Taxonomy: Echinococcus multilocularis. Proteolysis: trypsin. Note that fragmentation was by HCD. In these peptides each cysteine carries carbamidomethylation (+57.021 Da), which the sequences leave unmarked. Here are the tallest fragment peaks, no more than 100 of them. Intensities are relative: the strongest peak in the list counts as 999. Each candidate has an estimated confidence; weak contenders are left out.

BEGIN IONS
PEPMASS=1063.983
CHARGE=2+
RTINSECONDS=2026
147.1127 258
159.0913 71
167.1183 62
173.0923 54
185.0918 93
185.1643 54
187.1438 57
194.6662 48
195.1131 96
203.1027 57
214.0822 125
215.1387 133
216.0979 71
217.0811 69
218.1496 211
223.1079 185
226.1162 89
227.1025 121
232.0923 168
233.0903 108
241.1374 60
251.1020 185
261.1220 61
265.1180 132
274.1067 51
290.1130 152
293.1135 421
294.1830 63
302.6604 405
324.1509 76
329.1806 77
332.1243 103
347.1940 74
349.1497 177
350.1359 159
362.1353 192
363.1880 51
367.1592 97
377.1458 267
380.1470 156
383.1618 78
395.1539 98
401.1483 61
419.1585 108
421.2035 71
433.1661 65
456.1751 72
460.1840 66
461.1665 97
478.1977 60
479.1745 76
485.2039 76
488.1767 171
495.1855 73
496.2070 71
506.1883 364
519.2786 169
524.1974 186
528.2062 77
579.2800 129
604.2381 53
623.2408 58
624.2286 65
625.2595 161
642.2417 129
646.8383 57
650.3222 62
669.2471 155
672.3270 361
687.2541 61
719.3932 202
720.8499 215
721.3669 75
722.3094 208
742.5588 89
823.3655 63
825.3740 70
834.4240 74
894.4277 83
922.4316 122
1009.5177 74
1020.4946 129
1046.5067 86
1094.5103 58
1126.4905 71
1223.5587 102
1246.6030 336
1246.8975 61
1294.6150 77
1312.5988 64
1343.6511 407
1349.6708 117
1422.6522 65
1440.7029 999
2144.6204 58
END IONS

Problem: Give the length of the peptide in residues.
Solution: 19 residues long.

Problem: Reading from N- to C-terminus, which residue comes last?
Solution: Lysine (K).

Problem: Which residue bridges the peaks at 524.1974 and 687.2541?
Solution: With a residue mass of 163.0633, tyrosine (Y) matches the gap of 163.0567.

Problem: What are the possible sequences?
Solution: SGSYEYPPPEWDTVTAEAK - 0.99

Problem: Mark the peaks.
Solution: y13 = 1440.7029, int. YE = 293.1135, y12 = 1343.6511, b5-H2O = 506.1883, y12++ = 672.3270, y11 = 1246.6030, b4-H2O = 377.1458, y1 = 147.1127, y13++ = 720.8499, y2 = 218.1496, int. PPPEWD = 722.3094, y7 = 719.3932, int. SYE-H2O = 362.1353, b5 = 524.1974, int. SY-CO = 223.1079, int. SY = 251.1020, y5 = 519.2786, b3 = 232.0923, int. PPEWD = 625.2595, int. SYE = 380.1470, b6-H2O = 669.2471, int. YE-CO = 265.1180, y9 = 1020.4946, b3-H2O = 214.0822, int. PE = 227.1025, int. SY-H2O = 233.0903, b4 = 395.1539, a4 = 367.1592, int. PP = 195.1131, int. PEWD = 528.2062, y3-H2O = 329.1806, y3 = 347.1940, y8 = 834.4240, int. YEY = 456.1751, a5 = 496.2070, imm. W = 159.0913, int. DT = 217.0811, int. PP-CO = 167.1183, b6 = 687.2541, int. YP = 261.1220, int. TA = 173.0923

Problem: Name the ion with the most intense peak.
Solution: Peak m/z 1440.7029 -> y13: the last 13 residues (PPPEWDTVTAEAK), charge 1+.